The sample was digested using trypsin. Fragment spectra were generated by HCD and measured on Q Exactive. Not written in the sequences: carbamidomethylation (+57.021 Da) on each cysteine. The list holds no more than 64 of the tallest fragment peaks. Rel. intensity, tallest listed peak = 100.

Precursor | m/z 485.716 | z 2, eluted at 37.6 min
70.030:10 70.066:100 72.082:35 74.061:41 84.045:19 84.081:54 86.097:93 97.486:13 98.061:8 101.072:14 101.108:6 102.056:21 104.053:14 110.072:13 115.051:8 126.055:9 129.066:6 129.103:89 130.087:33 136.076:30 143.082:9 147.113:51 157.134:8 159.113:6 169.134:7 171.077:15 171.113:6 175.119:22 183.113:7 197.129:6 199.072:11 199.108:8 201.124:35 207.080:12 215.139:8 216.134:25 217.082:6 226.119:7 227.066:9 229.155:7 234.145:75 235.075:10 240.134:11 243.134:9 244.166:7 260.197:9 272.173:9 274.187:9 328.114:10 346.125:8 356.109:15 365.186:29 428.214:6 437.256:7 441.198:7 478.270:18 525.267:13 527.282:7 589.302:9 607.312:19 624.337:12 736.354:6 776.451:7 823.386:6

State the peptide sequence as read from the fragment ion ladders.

The precursor ion at m/z 485.716 carries charge 2+, so its neutral mass is 969.417 Da.

Take water plus a proton (19.018) as the start and read the y series from the C-terminus:
y1 147.113: +128.095 = K
y2 234.145: +87.032 = S
y3 365.186: +131.041 = M
y4 478.270: +113.084 = L/I
y5 607.312: +129.042 = E
y6 736.354: +129.042 = E
y7 823.386: +87.032 = S
Delta mass, final y ion to intact peptide (MH+): 147.04 = M(+15.99)

M(+15.99)SEELMSK, calculated mass 969.415 Da, is the peptide that was matched. These steps cannot tell L from I.

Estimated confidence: 99%
What each peak is: immonium E-H2O (84.045), immonium K-NH3 (84.081), immonium L/I (86.097), immonium K (101.108), immonium E (102.056), immonium M (104.053), y1-H2O (129.103), y1-NH3 (130.087), y1 (147.113), b2-CH4SO (171.077), a2 (207.080), y2-H2O (216.134), y2 (234.145), b2 (235.075), int SEE-H2O (328.114), int SEE (346.125), y3 (365.186), y4 (478.270), y5-H2O (589.302), y5 (607.312), y6 (736.354), y7 (823.386)